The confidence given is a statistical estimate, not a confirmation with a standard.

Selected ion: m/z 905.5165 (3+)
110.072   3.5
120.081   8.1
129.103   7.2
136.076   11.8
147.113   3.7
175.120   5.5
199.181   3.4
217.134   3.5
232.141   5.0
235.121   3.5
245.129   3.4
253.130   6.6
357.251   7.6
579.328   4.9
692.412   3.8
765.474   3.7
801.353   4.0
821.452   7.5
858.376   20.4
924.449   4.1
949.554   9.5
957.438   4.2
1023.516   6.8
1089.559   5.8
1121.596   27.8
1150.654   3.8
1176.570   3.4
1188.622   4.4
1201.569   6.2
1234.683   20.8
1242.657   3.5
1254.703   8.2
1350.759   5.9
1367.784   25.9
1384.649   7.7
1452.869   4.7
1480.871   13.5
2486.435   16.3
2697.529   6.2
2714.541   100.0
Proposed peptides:
- LDNFINRPVK(cam)LIIGDKEIFGISR (speculative, 30%)
Observed mass: 2713.528 Da
Peaks accounted for: imm F (120.08) | y_1 (175.12) | y_5 (579.33) | y_6 (692.41) | y_7 (821.45) | y_8 (949.55) | y_10 (1121.60) | y_11 (1234.68) | b_10 (1254.70) | b_11-17 (1350.76) | b_11 (1367.78) | a_12 (1452.87) | b_12 (1480.87) | y_21 (2486.44) | p (2714.54)

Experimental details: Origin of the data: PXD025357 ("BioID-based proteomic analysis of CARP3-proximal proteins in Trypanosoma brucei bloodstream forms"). The sample analysed here came from Trypanosoma brucei. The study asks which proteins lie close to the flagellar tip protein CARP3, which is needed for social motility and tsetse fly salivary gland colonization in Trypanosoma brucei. Digested with trypsin. Mass spectrometer used: Q Exactive. Peaks come from MaxQuant's processed lists, in which most multiply charged fragments are given as 1+.